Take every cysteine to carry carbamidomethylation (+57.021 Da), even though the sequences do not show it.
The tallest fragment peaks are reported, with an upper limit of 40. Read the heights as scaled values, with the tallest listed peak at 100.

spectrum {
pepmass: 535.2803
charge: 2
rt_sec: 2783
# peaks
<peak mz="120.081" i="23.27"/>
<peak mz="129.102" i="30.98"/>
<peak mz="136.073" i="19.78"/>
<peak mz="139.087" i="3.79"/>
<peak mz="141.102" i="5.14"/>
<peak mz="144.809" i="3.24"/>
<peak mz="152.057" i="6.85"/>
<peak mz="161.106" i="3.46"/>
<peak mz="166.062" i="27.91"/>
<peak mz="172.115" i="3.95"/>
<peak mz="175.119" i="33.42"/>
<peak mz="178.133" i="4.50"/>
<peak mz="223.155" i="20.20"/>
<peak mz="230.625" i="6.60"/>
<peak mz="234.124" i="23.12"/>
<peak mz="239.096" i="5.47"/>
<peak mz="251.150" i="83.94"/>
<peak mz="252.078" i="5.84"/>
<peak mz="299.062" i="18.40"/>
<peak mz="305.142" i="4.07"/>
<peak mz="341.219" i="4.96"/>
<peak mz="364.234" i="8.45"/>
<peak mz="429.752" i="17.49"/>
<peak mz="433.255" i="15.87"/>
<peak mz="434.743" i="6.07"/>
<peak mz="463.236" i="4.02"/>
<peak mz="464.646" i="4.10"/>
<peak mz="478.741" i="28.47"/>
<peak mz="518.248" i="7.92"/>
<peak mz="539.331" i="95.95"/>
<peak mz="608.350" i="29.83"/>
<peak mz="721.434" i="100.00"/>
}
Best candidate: LHLS(+79.97)PPLGR [99%]
PTMs: phosphorylation on S4
Protein: Microtubule-associated serine/threonine-protein kinase 2 (MAST2, Q6P0Q8)
Assignments:
- y1, 175.119
- a2, 223.155
- b2, 251.150
- b3, 364.234
- y8-H3PO4 2+, 429.752
- b4-H3PO4, 433.255
- y8 2+, 478.741
- y5, 539.331
- y6-H3PO4, 608.350
- y7-H3PO4, 721.434

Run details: Organism of origin: Homo sapiens. Experimental condition: material: cancer cell line. The peptides result from digestion with trypsin. The instrument was Q Exactive Plus.